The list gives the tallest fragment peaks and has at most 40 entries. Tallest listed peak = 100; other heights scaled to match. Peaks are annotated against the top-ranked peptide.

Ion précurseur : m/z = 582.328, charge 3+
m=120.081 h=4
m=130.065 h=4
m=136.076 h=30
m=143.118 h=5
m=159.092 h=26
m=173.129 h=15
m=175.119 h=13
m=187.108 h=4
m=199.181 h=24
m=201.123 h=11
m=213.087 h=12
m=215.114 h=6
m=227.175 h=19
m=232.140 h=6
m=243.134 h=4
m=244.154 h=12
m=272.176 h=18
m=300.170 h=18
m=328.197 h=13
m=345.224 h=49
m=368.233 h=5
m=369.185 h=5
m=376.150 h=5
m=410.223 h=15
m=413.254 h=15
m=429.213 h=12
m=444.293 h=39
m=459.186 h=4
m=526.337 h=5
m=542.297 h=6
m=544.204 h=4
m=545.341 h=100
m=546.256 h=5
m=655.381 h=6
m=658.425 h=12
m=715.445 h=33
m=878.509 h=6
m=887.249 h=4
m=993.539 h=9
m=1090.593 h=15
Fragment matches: 175.119 is y1; 232.140 is y2; 345.224 is y3; 444.293 is y4; 545.341 is y5; 658.425 is y6; 715.445 is y7; 878.509 is y8; 993.539 is y9; 1090.593 is y10; 227.175 is b2; 413.254 is b3; 526.337 is b4; 655.381 is b5; 215.114 is y2-NH3; 328.197 is y3-NH3; 199.181 is a2; 173.129 is int(TV-CO); 201.123 is int(TV); 213.087 is int(PD); 243.134 is int(LE); 272.176 is int(IW-CO); 300.170 is int(IW); 376.150 is int(PDY); 429.213 is int(WLE); 542.297 is int(IWLE); 546.256 is int(PDYGI); 136.076 is imm(Y); 159.092 is imm(W)
Ranked matches:
1) IIWLEPDYGITVIGR	0.99
PTMs: none
Chemical formula: C83H129N19O22
Bonds covered: 13 of 14
Protein: Outer membrane lipoprotein Blc (THSYN_24140, A0A2K8UDS6)
Residues: 118-132
Organism: Candidatus Thiodictyon

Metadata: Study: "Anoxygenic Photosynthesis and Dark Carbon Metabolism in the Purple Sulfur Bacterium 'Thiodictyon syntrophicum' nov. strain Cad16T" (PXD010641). The sample comes from Candidatus Thiodictyon syntrophicum str. Cad16. Purple sulfur bacterium str. Cad16T cultures were incubated in dialysis bags in the Lake Cadagno chemocline for three months. Samples were taken during day (light) and night (dark) to compare the proteome by label-free quantitative proteomics. Cell pellets lysed in sodium deoxycholate, sonicated, digested with iST kit; nanoLC C18 column, Q Exactive DDA, label-free quantification with MaxQuant. Sample details: strain: Cad16T; genome: GCA_002813775.1; material: cells from in situ dialysis bag culture; medium: autotrophic Pfennig's medium II; setting: Lake Cadagno chemocline, in situ. The sample was digested using trypsin. The measurements used Q Exactive as the mass spectrometer and HCD for fragmentation.